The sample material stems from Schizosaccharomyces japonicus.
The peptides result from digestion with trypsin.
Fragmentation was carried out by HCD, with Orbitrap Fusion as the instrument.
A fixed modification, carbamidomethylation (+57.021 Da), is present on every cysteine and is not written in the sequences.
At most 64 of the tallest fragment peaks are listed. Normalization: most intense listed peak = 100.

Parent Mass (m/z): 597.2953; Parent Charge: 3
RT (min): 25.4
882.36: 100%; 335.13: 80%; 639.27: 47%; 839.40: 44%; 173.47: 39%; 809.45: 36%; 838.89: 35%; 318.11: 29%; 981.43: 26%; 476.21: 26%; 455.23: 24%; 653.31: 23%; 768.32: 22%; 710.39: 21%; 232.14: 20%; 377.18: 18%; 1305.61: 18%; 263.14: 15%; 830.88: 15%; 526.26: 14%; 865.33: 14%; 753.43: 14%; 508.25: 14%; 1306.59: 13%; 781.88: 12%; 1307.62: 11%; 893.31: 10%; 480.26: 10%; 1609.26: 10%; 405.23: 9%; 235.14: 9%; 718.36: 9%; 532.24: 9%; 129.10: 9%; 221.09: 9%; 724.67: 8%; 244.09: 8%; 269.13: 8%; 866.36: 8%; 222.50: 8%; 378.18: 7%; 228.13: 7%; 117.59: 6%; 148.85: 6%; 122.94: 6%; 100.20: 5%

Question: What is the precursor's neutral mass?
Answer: It comes to 1788.864 Da, via (m/z − 1.00728) × 3.

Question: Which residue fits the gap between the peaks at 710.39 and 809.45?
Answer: Subtraction gives 99.06, which matches the residue mass of valine (V) (99.07).

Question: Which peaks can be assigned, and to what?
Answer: 228.13: b2 | 232.14: y2 | 244.09: internal NE | 405.23: b7²⁺ | 476.21: y4 | 532.24: y9-NH3²⁺ | 639.27: y5 | 653.31: y11²⁺ | 710.39: b6 | 768.32: y6 | 781.88: y13²⁺ | 809.45: b7 | 838.89: y14²⁺ | 839.40: y14²⁺ isotope | 865.33: y7-NH3 | 882.36: y7 | 981.43: y8 | 1305.61: y11

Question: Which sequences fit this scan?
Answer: INEKPQVVNEYEN[+0.9840]GR [98%]

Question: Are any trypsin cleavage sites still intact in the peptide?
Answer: The peptide contains none.